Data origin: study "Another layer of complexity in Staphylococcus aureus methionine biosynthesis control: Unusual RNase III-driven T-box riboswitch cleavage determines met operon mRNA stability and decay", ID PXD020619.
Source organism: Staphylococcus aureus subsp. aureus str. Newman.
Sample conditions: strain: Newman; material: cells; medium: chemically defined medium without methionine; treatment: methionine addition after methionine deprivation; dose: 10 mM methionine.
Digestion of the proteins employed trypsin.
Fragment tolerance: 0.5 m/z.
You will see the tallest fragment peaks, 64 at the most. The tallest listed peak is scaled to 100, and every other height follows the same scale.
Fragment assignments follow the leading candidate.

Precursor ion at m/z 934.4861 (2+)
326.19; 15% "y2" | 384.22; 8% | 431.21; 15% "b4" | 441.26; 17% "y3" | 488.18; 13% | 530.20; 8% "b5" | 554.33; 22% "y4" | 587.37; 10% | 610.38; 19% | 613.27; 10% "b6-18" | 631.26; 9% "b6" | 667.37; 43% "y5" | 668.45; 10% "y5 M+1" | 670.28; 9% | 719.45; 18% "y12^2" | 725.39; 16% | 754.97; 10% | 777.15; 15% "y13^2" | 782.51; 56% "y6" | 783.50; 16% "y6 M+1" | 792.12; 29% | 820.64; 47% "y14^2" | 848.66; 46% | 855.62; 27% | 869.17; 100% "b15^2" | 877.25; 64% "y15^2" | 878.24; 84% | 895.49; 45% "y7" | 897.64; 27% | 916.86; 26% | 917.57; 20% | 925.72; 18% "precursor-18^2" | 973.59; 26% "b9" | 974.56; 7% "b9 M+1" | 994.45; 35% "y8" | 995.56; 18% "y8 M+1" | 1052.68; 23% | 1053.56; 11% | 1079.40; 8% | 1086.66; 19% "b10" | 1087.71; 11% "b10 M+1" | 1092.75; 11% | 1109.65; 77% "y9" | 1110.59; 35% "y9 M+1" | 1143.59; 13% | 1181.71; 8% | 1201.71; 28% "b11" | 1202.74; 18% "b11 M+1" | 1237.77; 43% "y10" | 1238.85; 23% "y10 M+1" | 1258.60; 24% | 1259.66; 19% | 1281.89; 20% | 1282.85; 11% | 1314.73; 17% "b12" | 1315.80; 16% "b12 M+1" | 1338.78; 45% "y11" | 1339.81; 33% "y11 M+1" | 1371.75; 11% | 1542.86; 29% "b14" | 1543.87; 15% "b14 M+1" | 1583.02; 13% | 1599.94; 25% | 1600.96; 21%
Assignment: DISDVTKDVIDILDH(cam)L [70%]
Observed mass: 1866.958 Da